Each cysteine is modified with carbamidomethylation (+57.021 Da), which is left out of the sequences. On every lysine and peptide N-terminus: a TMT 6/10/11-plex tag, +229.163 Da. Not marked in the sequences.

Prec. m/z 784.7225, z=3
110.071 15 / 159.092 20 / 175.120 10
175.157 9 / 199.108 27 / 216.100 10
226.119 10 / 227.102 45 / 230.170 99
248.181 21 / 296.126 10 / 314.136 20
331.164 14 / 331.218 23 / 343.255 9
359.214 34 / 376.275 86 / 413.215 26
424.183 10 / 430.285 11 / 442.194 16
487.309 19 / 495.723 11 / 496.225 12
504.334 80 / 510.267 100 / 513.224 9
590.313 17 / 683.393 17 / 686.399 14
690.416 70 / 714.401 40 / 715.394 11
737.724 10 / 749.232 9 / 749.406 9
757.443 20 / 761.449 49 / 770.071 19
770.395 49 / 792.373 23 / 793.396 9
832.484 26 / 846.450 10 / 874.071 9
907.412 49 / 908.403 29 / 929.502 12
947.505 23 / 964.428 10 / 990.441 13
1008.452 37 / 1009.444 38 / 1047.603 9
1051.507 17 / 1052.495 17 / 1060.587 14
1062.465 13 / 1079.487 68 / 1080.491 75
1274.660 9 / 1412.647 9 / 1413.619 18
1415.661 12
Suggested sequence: LSCSDDTAPESQAAWQK
Probability correct: 0.99
Mods: only the fixed ones; Cleavages seen: 12 of 16; Protein: Papilin (PAPLN, O95428); Protein positions: 929-945; Residues the ladder does not order: S4-D5, P9-Q12
Fragment annotation: 159.092 [W immonium]; 230.170 [whole tag]; 296.126 [internal PES-H2O]; 314.136 [internal PES]; 343.255 [b1+]; 376.275 [y1+]; 430.285 [b2+]; 442.194 [internal PESQ]; 487.309 [y2-NH3+]; 504.334 [y2+]; 590.313 [b3+]; 690.416 [y3+]; 761.449 [y4+]; 792.373 [b5+]; 832.484 [y5+]; 907.412 [b6+]; 990.441 [b7-H2O+]; 1008.452 [b7+]; 1079.487 [b8+]; 1080.491 [b8+ M+1]

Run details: The origin of the sample is Homo sapiens. Peptides were produced with trypsin as the protease. For these measurements the instrument was Orbitrap Exploris 480 and fragmentation was done by HCD.